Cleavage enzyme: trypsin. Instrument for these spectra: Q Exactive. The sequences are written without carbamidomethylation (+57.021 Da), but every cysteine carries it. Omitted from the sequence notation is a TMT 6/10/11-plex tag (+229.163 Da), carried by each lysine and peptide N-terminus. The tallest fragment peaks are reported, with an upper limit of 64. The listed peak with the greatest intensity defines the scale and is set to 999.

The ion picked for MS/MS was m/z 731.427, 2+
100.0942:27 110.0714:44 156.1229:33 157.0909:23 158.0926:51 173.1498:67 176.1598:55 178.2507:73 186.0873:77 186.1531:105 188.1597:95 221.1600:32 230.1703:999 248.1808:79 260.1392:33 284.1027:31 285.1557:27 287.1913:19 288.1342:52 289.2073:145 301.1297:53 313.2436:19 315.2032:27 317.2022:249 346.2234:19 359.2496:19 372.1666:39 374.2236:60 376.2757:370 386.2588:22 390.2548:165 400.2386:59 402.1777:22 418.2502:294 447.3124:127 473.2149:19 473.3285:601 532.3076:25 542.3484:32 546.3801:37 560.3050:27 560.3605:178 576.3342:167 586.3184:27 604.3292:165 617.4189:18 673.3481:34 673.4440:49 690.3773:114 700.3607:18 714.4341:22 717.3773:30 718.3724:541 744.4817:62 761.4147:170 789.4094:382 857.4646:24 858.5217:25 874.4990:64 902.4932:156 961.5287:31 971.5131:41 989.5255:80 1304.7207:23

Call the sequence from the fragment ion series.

Precursor m/z 731.427 at 2+ works out to 1460.839 Da neutral mass.

Series: y; read from: C-terminus; start: water plus a proton (19.018):
y1 376.2757: +357.2579 = K(+229.16)
y2 473.3285: +97.0528 = P
y3 560.3605: +87.0320 = S
y4 673.4440: +113.0835 = L/I
y5 744.4817: +71.0377 = A
y6 858.5217: +114.0400 = N
The last y ion falls 603.33 short of MH+, which corresponds to a gap (residues unknown)

b ions, from the N-terminus, starting at a proton (1.007):
b1 317.2022: +316.1949 = S with the terminal +229.16
b2 418.2502: +101.0480 = T
b3 604.3292: +186.0790 = W
b4 718.3724: +114.0432 = N
b5 789.4094: +71.0370 = A
b6 902.4932: +113.0838 = L/I
b7 989.5255: +87.0323 = S
(MH+ - H2O) less the final b ion: 454.31 = a gap that could be K(+229.16) + P

Answer: the peptide is STWNALSPK, with calculated mass 1460.839 Da. These steps cannot tell L from I.

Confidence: secure
Interpreted peaks: {"internal-NA-CO": 158.0926, "internal-NA": 186.0873, "cleaved tag": 230.1703, "internal-TW-CO": 260.1392, "internal-TW": 288.1342, "a1": 289.2073, "internal-WN": 301.1297, "b1": 317.2022, "y1-NH3": 359.2496, "internal-WNA": 372.1666, "y1": 376.2757, "a2": 390.2548, "b2-H2O": 400.2386, "internal-TWN": 402.1777, "b2": 418.2502, "internal-TWNA": 473.2149, "y2": 473.3285, "y3-H2O": 542.3484, "y3": 560.3605, "a3": 576.3342, "b3-H2O": 586.3184, "b3": 604.3292, "y4": 673.4440, "a4": 690.3773, "b4-H2O": 700.3607, "b4": 718.3724, "y5": 744.4817, "a5": 761.4147, "b5": 789.4094, "y6": 858.5217, "a6": 874.4990, "b6": 902.4932, "a7": 961.5287, "b7-H2O": 971.5131, "b7": 989.5255}